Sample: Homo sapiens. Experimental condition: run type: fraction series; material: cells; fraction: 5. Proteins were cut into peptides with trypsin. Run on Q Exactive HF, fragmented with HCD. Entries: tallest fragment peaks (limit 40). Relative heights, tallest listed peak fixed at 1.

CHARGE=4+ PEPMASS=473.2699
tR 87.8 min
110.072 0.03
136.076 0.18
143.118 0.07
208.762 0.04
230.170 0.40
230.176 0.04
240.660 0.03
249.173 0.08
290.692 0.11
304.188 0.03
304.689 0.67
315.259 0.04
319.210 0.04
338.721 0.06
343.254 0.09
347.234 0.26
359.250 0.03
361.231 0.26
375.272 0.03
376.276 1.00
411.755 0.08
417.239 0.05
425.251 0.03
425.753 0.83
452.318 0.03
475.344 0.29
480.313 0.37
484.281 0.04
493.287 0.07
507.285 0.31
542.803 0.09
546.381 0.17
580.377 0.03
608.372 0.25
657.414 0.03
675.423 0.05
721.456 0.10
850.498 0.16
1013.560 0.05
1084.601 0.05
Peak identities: 376.276: y1+; 475.344: y2+; 546.381: y3+; 675.423: y4+; 343.254: b1+; 480.313: b2+; 240.660: b2++; 608.372: b3+; 304.689: b3++; 721.456: b4+; 361.231: b4++; 850.498: b5+; 425.753: b5++; 1013.560: b6+; 507.285: b6++; 1084.601: b7+; 542.803: b7++; 359.250: y1-NH3+; 657.414: y4-H2O+; 417.239: b5-NH3++; 315.259: a1+; 452.318: a2+; 580.377: a3+; 110.072: immonium H; 136.076: immonium Y; 230.170: tag ion
Best hit: [TMT6plex]-IHQIEYAMEAVK[TMT6plex] [99%]
Mods: a TMT 6/10/11-plex tag on the N-terminus and a TMT 6/10/11-plex tag on K12
Monoisotopic mass: 1889.0487 Da
Intensity explained: 85%
Backbone bonds with an ion: 11 of 11
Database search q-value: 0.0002
Protein's organism: Homo sapiens
Precursor neutral mass: 1889.050 Da